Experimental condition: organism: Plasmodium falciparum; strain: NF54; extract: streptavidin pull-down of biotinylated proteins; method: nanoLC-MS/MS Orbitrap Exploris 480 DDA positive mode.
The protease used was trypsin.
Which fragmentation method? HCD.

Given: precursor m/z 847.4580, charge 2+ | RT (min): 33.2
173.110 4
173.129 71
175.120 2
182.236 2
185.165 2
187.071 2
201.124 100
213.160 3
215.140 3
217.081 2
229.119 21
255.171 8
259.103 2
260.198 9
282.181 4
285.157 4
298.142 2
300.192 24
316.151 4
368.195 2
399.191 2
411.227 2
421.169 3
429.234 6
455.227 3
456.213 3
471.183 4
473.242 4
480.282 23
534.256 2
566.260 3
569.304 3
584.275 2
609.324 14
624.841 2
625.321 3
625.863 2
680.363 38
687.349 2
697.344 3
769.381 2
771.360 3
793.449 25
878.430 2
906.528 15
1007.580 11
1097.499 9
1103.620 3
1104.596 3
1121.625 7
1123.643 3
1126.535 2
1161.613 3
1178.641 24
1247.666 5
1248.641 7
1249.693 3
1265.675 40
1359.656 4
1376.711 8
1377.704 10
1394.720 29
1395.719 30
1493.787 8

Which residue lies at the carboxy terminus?
Residue: lysine (K).

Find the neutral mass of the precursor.
Result 1692.901 Da; calc: (m/z − 1.00728) × 2.

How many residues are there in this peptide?
16 amino acid residues.

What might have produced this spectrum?
SLVESGNTLIAEGYLK - 99%

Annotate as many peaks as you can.
173.13 a2, 185.17 int. LV-CO, 187.07 int. EG, 201.12 b2, 213.16 int. LV, 215.14 int. TL, 217.08 int. ES, 229.12 int. VE, 259.10 int. SGN, 260.20 y2, 282.18 b3-H2O, 298.14 int. VES-H2O, 300.19 b3, 316.15 int. VES, 411.23 b4-H2O, 429.23 b4, 480.28 y4, 609.32 y5, 680.36 y6, 771.36 b8-NH3, 793.45 y7, 906.53 y8, 1007.58 y9, 1103.62 y10-H2O, 1104.60 y10-NH3, 1121.63 y10, 1161.61 y11-NH3, 1178.64 y11, 1247.67 y12-H2O, 1248.64 y12-NH3, 1265.68 y12, 1376.71 y13-H2O, 1377.70 y13-NH3, 1394.72 y13, 1395.72 y13 13C, 1493.79 y14